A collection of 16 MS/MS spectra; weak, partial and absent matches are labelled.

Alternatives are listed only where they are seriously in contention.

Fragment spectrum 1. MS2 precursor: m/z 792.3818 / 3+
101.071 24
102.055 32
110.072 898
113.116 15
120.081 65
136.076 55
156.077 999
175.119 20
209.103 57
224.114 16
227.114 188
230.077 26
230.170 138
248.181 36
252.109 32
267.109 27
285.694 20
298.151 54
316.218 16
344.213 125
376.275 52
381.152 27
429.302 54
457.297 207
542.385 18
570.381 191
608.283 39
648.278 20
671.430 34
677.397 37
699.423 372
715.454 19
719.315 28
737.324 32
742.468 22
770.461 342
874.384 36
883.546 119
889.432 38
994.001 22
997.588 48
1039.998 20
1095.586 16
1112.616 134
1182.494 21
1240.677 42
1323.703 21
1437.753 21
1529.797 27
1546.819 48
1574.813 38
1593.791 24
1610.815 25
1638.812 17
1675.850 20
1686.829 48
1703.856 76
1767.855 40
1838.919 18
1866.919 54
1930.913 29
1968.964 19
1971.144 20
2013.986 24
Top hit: [TMT6plex]-NLLEALNDQM[Oxidation]NHEYFAAH
ID confidence: 99%
Chemical formula: C101[13C]4H156N27[15N]O33S
Calculated mass: 2374.1215 Da
Precursor error: +0.9 ppm
Backbone bonds with an ion: 16 of 17
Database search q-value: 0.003
Residues the ladder does not order: M10-N11
Fragment ions: Q immonium (101.071) | E immonium (102.055) | H immonium (110.072) | F immonium (120.081) | Y immonium (136.076) | y_1 (156.077) | y_2-H2O (209.103) | int. NH-CO (224.114) | y_2 (227.114) | int. ND (230.077) | cleaved tag (230.170) | int. NH (252.109) | int. HE (267.109) | y_3 (298.151) | a_1 (316.218) | b_1 (344.213) | int. NHE (381.152) | a_2 (429.302) | b_2 (457.297) | a_3 (542.385) | b_3 (570.381) | y_5 (608.283) | a_4 (671.430) | b_4 (699.423) | y_6-H2O (719.315) | y_6 (737.324) | a_5 (742.468) | b_5 (770.461) | y_7 (874.384) | b_6 (883.546) | b_7 (997.588) | b_8-NH3 (1095.586) | b_8 (1112.616) | b_9 (1240.677) | b_10-CH4SO (1323.703) | b_11-CH4SO (1437.753) | b_12-CH4SO (1574.813) | a_12 (1610.815) | b_12 (1638.812) | b_13-CH4SO (1703.856) | b_13 (1767.855) | b_14-CH4SO (1866.919) | b_14 (1930.913) | b_15-CH4SO (2013.986)

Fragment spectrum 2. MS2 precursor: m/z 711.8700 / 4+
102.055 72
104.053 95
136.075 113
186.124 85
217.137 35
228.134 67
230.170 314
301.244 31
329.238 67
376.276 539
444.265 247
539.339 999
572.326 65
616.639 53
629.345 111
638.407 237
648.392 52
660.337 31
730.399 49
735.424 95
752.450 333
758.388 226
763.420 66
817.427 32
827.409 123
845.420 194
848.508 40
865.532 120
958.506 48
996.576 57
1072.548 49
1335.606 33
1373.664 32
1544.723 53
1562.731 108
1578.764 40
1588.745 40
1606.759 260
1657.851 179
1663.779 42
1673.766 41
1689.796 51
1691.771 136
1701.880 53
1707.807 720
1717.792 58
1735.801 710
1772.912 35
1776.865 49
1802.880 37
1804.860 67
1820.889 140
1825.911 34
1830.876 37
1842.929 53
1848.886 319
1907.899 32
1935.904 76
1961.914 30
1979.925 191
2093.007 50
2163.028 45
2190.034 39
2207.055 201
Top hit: [TMT6plex]-VDQGESLNAPTLNEIMLNVYK[TMT6plex] plus a potassium ion in place of a proton (+37.956 Da), site not determined
ID confidence: 90%
Fragment ions: E immonium (102.055) | M immonium (104.053) | Y immonium (136.075) | int. LN (228.134) | cleaved tag (230.170) | a_1 (301.244) | b_1 (329.238) | y_1 (376.276) | b_2 (444.265) | y_2 (539.339) | b_3 (572.326) | b_4 (629.345) | y_3 (638.407) | y_4-NH3 (735.424) | y_4 (752.450) | b_5 (758.388) | a_6 (817.427) | b_6-H2O (827.409) | b_6 (845.420) | y_5-NH3 (848.508) | y_5 (865.532) | b_7 (958.506) | y_6 (996.576) | b_8 (1072.548) | y_9-NH3 (1373.664) | y_12 (1701.880) | a_14 (1707.807) | b_14-H2O (1717.792) | b_14 (1735.801) | y_13 (1772.912) | a_15 (1820.889) | b_15-H2O (1830.876) | b_15 (1848.886) | b_16-H2O (1961.914) | b_16 (1979.925) | b_17 (2093.007) | b_18-NH3 (2190.034) | b_18 (2207.055)

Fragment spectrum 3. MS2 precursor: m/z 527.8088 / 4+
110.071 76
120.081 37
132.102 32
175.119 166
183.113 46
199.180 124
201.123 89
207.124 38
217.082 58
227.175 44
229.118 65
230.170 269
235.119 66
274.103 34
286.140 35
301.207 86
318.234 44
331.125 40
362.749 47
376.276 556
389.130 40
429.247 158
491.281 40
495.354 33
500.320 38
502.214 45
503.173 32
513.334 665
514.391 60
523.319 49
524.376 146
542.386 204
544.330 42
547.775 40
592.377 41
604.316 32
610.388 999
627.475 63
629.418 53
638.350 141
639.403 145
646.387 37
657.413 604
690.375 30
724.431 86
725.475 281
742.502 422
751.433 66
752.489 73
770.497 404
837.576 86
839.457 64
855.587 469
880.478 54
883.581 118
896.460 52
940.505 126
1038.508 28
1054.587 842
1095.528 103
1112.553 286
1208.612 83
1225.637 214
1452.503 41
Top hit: AK[TMT6plex]LDLILGDTDNPHK[TMT6plex]
ID confidence: 99%
Chemical formula: C88[13C]8H160N22[15N]2O28
Calculated mass: 2107.2043 Da
Precursor error: +0.9 ppm
Backbone bonds with an ion: 11 of 14
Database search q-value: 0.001
Residues the ladder does not order: A1-L3, G8-D9
Fragment ions: H immonium (110.071) | int. LI-CO (199.180) | int. LD-CO (201.123) | int. PH-CO (207.124) | int. DT (217.082) | int. LI (227.175) | int. LD (229.118) | cleaved tag (230.170) | int. PH (235.119) | int. GDT (274.103) | int. LGD (286.140) | int. TDN (331.125) | y_1 (376.276) | int. GDTD (389.130) | y_2 (513.334) | a_3 (514.391) | b_3-H2O (524.376) | b_3 (542.386) | y_8-H2O(2+) (547.775) | y_3-H2O (592.377) | y_9-H2O(2+) (604.316) | y_3 (610.388) | a_4 (629.418) | b_4-H2O (639.403) | b_4 (657.413) | y_4 (724.431) | a_5 (742.502) | b_5-H2O (752.489) | b_5 (770.497) | y_5 (839.457) | a_6 (855.587) | b_6 (883.581) | y_6 (940.505) | y_7-NH3 (1038.508) | y_8-NH3 (1095.528) | y_8 (1112.553) | y_9-NH3 (1208.612) | y_9 (1225.637)

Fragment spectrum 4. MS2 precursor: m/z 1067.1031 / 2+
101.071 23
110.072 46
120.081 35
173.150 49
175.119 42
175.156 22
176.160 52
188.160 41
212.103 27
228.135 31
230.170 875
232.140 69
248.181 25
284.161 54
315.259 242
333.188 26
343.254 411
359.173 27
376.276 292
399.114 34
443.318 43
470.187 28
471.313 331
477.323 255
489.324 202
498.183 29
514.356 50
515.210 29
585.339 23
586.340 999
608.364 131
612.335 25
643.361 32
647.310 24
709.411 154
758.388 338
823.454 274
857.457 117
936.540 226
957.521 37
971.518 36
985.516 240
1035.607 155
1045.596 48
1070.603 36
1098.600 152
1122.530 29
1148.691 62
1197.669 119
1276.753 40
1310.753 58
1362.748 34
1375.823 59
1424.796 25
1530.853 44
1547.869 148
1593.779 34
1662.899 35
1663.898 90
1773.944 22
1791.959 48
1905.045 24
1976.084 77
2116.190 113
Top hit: [TMT6plex]-IQN[Deamidated]GDVQIVINTMTK[TMT6plex]
ID confidence: 99%
Chemical formula: C87[13C]8H163N21[15N]2O29S
Calculated mass: 2132.1917 Da
Precursor error: -0.0 ppm
Backbone bonds with an ion: 14 of 14
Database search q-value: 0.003
Residues the ladder does not order: none
Fragment ions: Q immonium (101.071) | int. VQ (228.135) | cleaved tag (230.170) | a_1 (315.259) | b_1 (343.254) | y_1 (376.276) | a_2 (443.318) | b_2 (471.313) | y_2 (477.323) | b_3 (586.340) | y_3 (608.364) | b_4 (643.361) | y_4 (709.411) | b_5 (758.388) | y_5 (823.454) | b_6 (857.457) | y_6 (936.540) | a_7 (957.521) | b_7 (985.516) | y_7 (1035.607) | a_8 (1070.603) | b_8 (1098.600) | y_8 (1148.691) | b_9 (1197.669) | y_9 (1276.753) | b_10 (1310.753) | y_10 (1375.823) | b_11 (1424.796) | y_12-NH3 (1530.853) | y_12 (1547.869) | y_13 (1662.899)

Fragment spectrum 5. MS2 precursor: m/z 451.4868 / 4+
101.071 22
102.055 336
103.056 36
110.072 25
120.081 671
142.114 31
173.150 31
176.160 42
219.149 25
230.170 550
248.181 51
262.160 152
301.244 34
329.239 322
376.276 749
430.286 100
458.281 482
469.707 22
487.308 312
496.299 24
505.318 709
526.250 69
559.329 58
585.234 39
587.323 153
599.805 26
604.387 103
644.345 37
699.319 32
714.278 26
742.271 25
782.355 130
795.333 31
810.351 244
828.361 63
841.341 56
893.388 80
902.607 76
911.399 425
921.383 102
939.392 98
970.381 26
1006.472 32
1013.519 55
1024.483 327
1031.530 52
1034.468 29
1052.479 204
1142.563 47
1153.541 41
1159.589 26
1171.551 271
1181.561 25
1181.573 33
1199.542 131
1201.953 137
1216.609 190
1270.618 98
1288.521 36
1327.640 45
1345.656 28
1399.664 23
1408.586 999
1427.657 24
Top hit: [TMT6plex]-VEEGQEIFVEK[TMT6plex] with a calcium ion in place of two protons (+37.947 Da); the site is not settled
ID confidence: 90%
Fragment ions: Q immonium (101.071) | E immonium (102.055) | F immonium (120.081) | cleaved tag (230.170) | a_1 (301.244) | b_1 (329.239) | y_1 (376.276) | a_2 (430.286) | b_2 (458.281) | y_2-H2O (487.308) | y_2 (505.318) | a_3 (559.329) | b_3 (587.323) | y_8-H2O(2+) (599.805) | y_3 (604.387) | b_4 (644.345) | a_6 (911.399) | b_6-H2O (921.383) | b_6 (939.392) | y_6-H2O (1013.519) | a_7 (1024.483) | y_6 (1031.530) | b_7-H2O (1034.468) | b_7 (1052.479) | y_7-NH3 (1142.563) | y_7 (1159.589) | a_8 (1171.551) | b_8 (1199.542) | y_8 (1216.609) | y_9-H2O (1327.640) | y_9 (1345.656) | a_10 (1399.664) | b_10 (1427.657)

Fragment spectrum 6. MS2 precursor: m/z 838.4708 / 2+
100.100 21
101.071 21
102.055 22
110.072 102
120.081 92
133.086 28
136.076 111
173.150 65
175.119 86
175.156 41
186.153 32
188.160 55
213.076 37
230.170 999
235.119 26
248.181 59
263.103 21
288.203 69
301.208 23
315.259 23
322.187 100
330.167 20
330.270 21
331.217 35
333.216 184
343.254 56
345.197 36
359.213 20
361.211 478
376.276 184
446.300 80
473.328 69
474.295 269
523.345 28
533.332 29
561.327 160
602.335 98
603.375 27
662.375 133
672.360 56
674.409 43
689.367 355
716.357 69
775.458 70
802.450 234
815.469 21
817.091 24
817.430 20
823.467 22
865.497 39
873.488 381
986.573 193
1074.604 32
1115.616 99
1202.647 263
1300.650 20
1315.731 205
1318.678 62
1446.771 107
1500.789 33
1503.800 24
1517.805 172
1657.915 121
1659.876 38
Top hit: [TMT6plex]-MLSEIAISD[Dehydrated]EK[TMT6plex]
ID confidence: 65%
Alternative assignments: [TMT6plex]-MLSEIAISDE[Dehydrated]K[TMT6plex] [25%]
The site of the modification is ambiguous.
Fragment ions for the leading candidate: E immonium (102.055) | cleaved tag (230.170) | int. LSE (330.167) | a_1 (333.216) | b_1 (361.211) | y_1 (376.276) | a_2 (446.300) | b_2 (474.295) | a_3 (533.332) | b_3 (561.327) | y_3 (602.335) | b_4-H2O (672.360) | y_4 (689.367) | y_5 (802.450) | y_6 (873.488) | y_7 (986.573) | b_8 (1074.604) | y_8 (1115.616) | y_9 (1202.647) | y_10 (1315.731)

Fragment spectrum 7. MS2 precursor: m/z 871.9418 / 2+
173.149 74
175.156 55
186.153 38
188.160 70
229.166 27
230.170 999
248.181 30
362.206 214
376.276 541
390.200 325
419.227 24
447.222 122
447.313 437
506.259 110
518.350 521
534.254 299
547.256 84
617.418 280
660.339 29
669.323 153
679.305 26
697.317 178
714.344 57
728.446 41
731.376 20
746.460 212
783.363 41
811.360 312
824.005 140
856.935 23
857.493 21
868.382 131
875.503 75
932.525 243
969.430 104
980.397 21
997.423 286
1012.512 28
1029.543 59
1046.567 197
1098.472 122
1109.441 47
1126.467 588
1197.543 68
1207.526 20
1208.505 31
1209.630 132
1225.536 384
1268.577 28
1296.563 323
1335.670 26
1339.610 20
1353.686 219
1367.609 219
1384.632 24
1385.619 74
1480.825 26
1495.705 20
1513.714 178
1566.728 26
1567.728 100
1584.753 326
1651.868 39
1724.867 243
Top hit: [TMT6plex]-C[Carbamidomethyl]GSYNGEEVAAK[TMT6plex]
ID confidence: 99%
Chemical formula: C68[13C]8H121N17[15N]2O25S
Calculated mass: 1741.8711 Da
Precursor error: -1.2 ppm
Backbone bonds with an ion: 11 of 11
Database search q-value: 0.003
Residues the ladder does not order: none
Fragment ions: cleaved tag (230.170) | a_1 (362.206) | y_1 (376.276) | b_1 (390.200) | a_2 (419.227) | b_2 (447.222) | y_2 (447.313) | a_3 (506.259) | y_3 (518.350) | b_3 (534.254) | y_4 (617.418) | a_4 (669.323) | b_4-H2O (679.305) | b_4 (697.317) | y_5-H2O (728.446) | y_5 (746.460) | a_5 (783.363) | b_5 (811.360) | y_6-H2O (857.493) | b_6 (868.382) | y_6 (875.503) | y_7 (932.525) | a_7 (969.430) | b_7-NH3 (980.397) | b_7 (997.423) | y_8-NH3 (1029.543) | y_8 (1046.567) | a_8 (1098.472) | b_8-NH3 (1109.441) | b_8 (1126.467) | a_9 (1197.543) | b_9-H2O (1207.526) | b_9-NH3 (1208.505) | y_9 (1209.630) | b_9 (1225.536) | a_10 (1268.577) | b_10 (1296.563) | y_11-H2O (1335.670) | a_11 (1339.610) | y_11 (1353.686) | b_11 (1367.609)

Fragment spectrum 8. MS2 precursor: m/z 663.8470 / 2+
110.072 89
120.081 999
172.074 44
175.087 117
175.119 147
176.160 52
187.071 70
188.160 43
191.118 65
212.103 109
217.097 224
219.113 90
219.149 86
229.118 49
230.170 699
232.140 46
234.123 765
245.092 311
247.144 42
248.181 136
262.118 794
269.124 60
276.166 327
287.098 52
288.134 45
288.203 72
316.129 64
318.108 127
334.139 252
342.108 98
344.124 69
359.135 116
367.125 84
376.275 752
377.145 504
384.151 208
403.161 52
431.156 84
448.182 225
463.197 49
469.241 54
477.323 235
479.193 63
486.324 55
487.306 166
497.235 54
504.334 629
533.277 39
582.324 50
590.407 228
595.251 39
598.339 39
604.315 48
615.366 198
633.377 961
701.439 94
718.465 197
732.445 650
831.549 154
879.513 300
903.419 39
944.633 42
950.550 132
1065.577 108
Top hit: NFDAFVEQK[TMT6plex]
ID confidence: 99%
Chemical formula: C58[13C]4H92N13[15N]O18
Calculated mass: 1325.6819 Da
Precursor error: -1.8 ppm
Backbone bonds with an ion: 7 of 8
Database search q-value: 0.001
Residues the ladder does not order: N1-F2
Fragment ions: F immonium (120.081) | int. DA (187.071) | int. AF-CO (191.118) | int. AF (219.113) | int. FV-CO (219.149) | int. VE (229.118) | cleaved tag (230.170) | a_2 (234.123) | b_2-NH3 (245.092) | int. FV (247.144) | b_2 (262.118) | int. FDA (334.139) | b_3-H2O (359.135) | y_1 (376.275) | b_3 (377.145) | b_4-NH3 (431.156) | b_4 (448.182) | y_2-H2O (486.324) | y_2-NH3 (487.306) | y_2 (504.334) | b_5 (595.251) | y_3-H2O (615.366) | y_3 (633.377) | y_4 (732.445) | y_5 (879.513) | y_6 (950.550) | y_7 (1065.577)

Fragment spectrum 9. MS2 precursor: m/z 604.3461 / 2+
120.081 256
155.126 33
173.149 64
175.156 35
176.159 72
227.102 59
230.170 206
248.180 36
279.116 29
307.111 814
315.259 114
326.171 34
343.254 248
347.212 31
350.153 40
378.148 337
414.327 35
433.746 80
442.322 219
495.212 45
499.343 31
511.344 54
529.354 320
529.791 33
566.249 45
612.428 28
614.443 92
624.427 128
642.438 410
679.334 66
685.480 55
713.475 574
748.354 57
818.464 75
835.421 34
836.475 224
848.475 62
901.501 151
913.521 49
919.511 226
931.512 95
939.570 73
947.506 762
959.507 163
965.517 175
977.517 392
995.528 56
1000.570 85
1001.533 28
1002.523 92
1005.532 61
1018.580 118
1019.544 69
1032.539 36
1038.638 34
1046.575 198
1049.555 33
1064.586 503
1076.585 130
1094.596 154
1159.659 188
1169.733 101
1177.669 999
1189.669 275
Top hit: [TMT6plex]-IVSLAPEVL plus a calcium ion in place of two protons (+37.947 Da), site not determined
ID confidence: 90%
Fragment ions: cleaved tag (230.170) | a_1 (315.259) | b_1 (343.254) | a_2 (414.327) | b_2 (442.322) | y_4 (495.212) | b_3-H2O (511.344) | b_3 (529.354) | y_5 (566.249) | a_4 (614.443) | b_4-H2O (624.427) | b_4 (642.438) | y_6 (679.334) | a_5 (685.480) | b_5 (713.475) | y_7-H2O (748.354) | b_7-H2O (959.507) | b_7 (977.517) | b_8 (1076.585)

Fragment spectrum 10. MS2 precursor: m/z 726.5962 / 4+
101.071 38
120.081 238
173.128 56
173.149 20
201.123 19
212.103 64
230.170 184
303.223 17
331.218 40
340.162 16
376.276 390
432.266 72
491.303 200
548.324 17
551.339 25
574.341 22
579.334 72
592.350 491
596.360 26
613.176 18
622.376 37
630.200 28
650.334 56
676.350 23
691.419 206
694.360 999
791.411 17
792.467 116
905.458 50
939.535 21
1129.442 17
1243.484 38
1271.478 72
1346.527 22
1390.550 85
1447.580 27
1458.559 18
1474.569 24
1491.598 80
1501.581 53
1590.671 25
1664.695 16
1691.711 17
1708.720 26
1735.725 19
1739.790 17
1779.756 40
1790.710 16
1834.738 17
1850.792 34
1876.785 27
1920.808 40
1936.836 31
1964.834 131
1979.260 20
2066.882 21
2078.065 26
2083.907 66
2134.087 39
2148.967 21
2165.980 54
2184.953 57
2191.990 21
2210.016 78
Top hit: unassigned

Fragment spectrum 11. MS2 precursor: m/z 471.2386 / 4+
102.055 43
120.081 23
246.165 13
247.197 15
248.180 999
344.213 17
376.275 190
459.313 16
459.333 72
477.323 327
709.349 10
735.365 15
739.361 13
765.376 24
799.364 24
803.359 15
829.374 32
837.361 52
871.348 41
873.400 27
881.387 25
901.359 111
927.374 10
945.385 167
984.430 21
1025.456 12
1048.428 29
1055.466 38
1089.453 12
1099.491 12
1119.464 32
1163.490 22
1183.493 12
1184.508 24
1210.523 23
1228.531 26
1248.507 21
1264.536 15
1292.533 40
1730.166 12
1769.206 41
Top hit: [TMT6plex]-NM[Oxidation]TSLDFAEITK[TMT6plex], carrying a calcium ion in place of two protons (+37.947 Da) at an undetermined site
ID confidence: 90%
Fragment ions: E immonium (102.055) | F immonium (120.081) | b_1 (344.213) | y_1 (376.275) | y_2-H2O (459.313) | y_2 (477.323) | b_6-CH4SO (881.387) | b_6-H2O (927.374) | b_6 (945.385) | b_8-CH4SO (1099.491) | b_8 (1163.490) | b_9-CH4SO (1228.531) | a_9 (1264.536) | b_9 (1292.533)

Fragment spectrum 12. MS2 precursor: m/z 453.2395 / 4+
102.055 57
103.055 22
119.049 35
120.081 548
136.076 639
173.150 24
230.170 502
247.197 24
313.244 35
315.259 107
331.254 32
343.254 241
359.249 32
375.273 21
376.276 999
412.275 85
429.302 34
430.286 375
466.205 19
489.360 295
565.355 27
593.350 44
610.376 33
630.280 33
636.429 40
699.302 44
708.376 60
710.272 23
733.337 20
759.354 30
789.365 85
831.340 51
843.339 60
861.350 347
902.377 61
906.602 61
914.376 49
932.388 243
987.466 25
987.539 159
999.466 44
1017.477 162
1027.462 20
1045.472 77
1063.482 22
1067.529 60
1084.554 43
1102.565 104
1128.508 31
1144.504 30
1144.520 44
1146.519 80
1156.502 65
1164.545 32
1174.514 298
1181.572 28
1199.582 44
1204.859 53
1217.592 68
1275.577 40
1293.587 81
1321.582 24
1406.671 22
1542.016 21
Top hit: unknown

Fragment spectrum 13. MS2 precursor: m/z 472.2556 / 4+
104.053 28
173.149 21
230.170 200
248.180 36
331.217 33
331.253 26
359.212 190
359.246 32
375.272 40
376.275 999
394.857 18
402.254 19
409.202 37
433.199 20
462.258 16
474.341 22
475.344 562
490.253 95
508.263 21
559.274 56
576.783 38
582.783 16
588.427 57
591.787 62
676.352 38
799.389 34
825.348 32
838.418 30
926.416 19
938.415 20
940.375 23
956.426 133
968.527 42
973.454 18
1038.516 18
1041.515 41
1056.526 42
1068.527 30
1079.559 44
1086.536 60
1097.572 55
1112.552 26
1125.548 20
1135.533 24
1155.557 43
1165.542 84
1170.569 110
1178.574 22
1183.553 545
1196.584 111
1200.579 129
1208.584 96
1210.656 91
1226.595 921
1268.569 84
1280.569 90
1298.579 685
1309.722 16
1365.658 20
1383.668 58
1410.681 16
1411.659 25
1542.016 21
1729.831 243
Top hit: [TMT6plex]-EMSVLELNDLVK[TMT6plex] and a calcium ion in place of two protons (+37.947 Da), position not fixed by the fragments
ID confidence: 90%
Fragment ions: M immonium (104.053) | cleaved tag (230.170) | a_1 (331.217) | b_1 (359.212) | y_1-NH3 (359.246) | y_1 (376.275) | a_2 (462.258) | y_2 (475.344) | b_2 (490.253) | b_3-H2O (559.274) | y_3 (588.427) | b_4 (676.352) | b_6-H2O (938.415) | b_6 (956.426) | y_7-H2O (1079.559) | y_7 (1097.572) | a_8 (1155.557) | b_8-H2O (1165.542) | b_8 (1183.553) | y_8 (1210.656) | b_9-H2O (1280.569) | b_9 (1298.579) | y_9 (1309.722) | a_10 (1383.668) | b_10 (1411.659)

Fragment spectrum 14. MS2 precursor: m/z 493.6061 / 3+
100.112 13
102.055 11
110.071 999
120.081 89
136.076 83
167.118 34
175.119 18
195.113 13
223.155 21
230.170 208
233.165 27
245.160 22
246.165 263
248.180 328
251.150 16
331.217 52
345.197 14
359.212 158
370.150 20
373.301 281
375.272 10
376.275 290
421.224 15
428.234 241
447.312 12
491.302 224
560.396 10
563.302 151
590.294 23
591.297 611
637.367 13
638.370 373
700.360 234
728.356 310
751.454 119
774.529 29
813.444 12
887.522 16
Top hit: [TMT6plex]-ES[Dehydrated]YHLFDK[TMT6plex]
ID confidence: 85%
Alternative assignments: something else [15%]
Chemical formula: C64[13C]8H105N13[15N]2O18
Calculated mass: 1477.7971 Da
Precursor error: -0.4 ppm
Backbone bonds with an ion: 7 of 7
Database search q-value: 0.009
Residues the ladder does not order: none
Fragment ions: E immonium (102.055) | H immonium (110.071) | F immonium (120.081) | Y immonium (136.076) | int. HL-CO (223.155) | cleaved tag (230.170) | int. HL (251.150) | a_1 (331.217) | b_1 (359.212) | int. S[Dehydrated]YH (370.150) | y_1 (376.275) | b_5(2+) (421.224) | b_2 (428.234) | y_2 (491.302) | a_3 (563.302) | b_3 (591.297) | y_3 (638.370) | a_4 (700.360) | b_4 (728.356) | y_4 (751.454)

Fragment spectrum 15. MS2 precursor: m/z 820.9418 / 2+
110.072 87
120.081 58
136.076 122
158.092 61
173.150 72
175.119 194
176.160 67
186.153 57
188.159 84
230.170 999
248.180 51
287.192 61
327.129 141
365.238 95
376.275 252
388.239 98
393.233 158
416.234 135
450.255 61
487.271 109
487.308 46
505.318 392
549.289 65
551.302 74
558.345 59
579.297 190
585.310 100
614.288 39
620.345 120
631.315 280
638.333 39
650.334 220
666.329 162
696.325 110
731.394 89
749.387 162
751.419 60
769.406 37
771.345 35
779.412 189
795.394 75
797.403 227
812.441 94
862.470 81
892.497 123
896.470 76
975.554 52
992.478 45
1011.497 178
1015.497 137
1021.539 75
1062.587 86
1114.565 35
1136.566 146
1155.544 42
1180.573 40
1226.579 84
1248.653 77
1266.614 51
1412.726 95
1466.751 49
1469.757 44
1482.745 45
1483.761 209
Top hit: [TMT6plex]-YGESLIEDEK[TMT6plex]
ID confidence: 99%
Chemical formula: C67[13C]8H119N13[15N]2O25
Calculated mass: 1639.8711 Da
Precursor error: -1.2 ppm
Backbone bonds with an ion: 9 of 9
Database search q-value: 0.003
Residues the ladder does not order: none
Fragment ions: Y immonium (136.076) | cleaved tag (230.170) | a_1 (365.238) | y_1 (376.275) | b_1 (393.233) | b_2 (450.255) | y_2-H2O (487.308) | y_2 (505.318) | a_3 (551.302) | b_3 (579.297) | y_3 (620.345) | a_4 (638.333) | b_4 (666.329) | y_4 (749.387) | a_5 (751.419) | b_5 (779.412) | y_5 (862.470) | b_6 (892.497) | y_6 (975.554) | b_7 (1021.539) | y_7 (1062.587) | b_8 (1136.566) | y_9 (1248.653)

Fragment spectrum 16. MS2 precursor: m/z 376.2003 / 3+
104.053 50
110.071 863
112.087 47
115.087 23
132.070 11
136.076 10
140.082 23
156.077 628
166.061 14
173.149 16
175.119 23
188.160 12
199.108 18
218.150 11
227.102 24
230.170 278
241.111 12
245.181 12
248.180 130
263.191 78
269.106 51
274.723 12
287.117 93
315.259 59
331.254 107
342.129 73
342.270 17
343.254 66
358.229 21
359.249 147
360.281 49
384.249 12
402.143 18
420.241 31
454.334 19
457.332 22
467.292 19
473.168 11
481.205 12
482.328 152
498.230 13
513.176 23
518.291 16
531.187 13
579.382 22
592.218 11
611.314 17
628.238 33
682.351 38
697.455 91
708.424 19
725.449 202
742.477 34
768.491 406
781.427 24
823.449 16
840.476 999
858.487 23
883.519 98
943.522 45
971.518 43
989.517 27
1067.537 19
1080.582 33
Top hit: [TMT6plex]-IRPEDMH
ID confidence: 99%
Chemical formula: C45[13C]4H80N13[15N]O14S
Calculated mass: 1125.5804 Da
Precursor error: -1.1 ppm
Backbone bonds with an ion: 6 of 6
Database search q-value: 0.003
Residues the ladder does not order: none
Fragment ions: M immonium (104.053) | H immonium (110.071) | R-NH3 immonium (112.087) | y_1 (156.077) | int. PE-CO (199.108) | int. PE (227.102) | cleaved tag (230.170) | y_2-H2O (269.106) | y_2 (287.117) | a_1 (315.259) | int. PED (342.129) | b_1 (343.254) | y_3 (402.143) | int. PEDM (473.168) | b_2-NH3 (482.328) | int. RPED (498.230) | y_4-H2O (513.176) | y_4 (531.187) | b_3-NH3 (579.382) | y_5 (628.238) | a_4 (697.455) | b_4-NH3 (708.424) | b_4 (725.449) | b_5-NH3 (823.449) | b_5 (840.476) | a_6 (943.522) | b_6 (971.518)

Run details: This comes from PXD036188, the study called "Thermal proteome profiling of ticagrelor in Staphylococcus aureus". Sample from Staphylococcus aureus. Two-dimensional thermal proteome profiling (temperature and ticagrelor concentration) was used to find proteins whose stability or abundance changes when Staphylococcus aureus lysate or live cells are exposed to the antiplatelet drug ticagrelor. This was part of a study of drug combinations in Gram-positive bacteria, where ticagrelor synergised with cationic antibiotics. Proteolytic enzyme: trypsin. The spectra were recorded on Q Exactive.